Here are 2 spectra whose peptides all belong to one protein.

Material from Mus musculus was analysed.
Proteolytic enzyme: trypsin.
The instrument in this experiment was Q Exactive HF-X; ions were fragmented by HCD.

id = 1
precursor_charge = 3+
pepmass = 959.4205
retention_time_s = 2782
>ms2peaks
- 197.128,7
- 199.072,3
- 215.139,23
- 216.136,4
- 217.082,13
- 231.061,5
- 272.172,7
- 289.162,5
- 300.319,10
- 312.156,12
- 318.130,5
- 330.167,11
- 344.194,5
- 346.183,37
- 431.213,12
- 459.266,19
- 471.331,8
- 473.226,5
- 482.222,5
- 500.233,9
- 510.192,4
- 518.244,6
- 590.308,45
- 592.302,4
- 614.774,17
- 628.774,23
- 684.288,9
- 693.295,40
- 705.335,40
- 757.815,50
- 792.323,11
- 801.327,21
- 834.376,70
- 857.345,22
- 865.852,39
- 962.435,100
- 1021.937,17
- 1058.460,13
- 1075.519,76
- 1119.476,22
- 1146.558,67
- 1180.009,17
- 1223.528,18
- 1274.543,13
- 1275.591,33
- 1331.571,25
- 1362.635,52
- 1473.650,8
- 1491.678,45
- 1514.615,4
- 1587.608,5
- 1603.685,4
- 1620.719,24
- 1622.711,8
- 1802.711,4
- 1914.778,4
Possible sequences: {"LTDTSKDDENHEESEALQEDMLGNR": "near certain"}
Annotated peaks:
b2-18: 197.128
internal TD-18: 199.072
b2: 215.139
internal SK: 216.136
internal TD: 217.082
internal DD: 231.061
y2: 289.162
b3-18: 312.156
internal TDT: 318.130
b3: 330.167
y3: 346.183
b4: 431.213
y4: 459.266
b5-18: 500.233
internal ENHE: 510.192
b5: 518.244
y5: 590.308
b11^2: 628.774
b12-18^2: 684.288
b12^2: 693.295
y6: 705.335
b13^2: 757.815
b14-18^2: 792.323
b14^2: 801.327
y7: 834.376
b15-17^2: 857.345
b15^2: 865.852
y8: 962.435
b18^2: 1021.937
y9: 1075.519
b10: 1119.476
y10: 1146.558
y20^2: 1180.009
y21^2: 1223.528
y11: 1275.591
y23^2: 1331.571
y12: 1362.635
y13-18: 1473.650
y13: 1491.678
b13: 1514.615
y14-17: 1603.685
y14: 1620.719

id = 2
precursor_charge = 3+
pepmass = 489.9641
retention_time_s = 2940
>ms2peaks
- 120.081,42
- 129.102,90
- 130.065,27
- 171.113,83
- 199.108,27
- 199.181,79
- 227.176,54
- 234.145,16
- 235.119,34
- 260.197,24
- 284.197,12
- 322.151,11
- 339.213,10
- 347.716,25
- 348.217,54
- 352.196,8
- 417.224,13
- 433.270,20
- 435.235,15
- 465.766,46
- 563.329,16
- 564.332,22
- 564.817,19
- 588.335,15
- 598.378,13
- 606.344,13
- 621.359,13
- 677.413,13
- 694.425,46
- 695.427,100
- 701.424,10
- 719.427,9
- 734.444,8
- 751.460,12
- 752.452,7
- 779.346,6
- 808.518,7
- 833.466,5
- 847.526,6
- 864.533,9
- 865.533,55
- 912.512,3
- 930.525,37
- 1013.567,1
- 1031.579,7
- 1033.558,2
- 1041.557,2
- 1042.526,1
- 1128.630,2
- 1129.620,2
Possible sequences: {"LLLPTPTIKQESK": "near certain"}
Annotated peaks:
y1-18: 129.102
a2: 199.181
b2: 227.176
y2: 234.145
y8^2: 465.766
y10^2: 564.817
y11^2: 621.359
parent^2: 734.444
y7: 833.466
y8-18: 912.512
y8: 930.525
y9-18: 1013.567
y9: 1031.579
y10: 1128.630

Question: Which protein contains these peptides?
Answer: Cell division cycle and apoptosis regulator protein 1 (Ccar1, Q8CH18).

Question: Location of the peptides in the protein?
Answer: LTDTSKDDENHEESEALQEDMLGNR (975-999), LLLPTPTIKQESK (1000-1012).

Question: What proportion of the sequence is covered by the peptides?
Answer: 38 of 1146 residues covered (3%).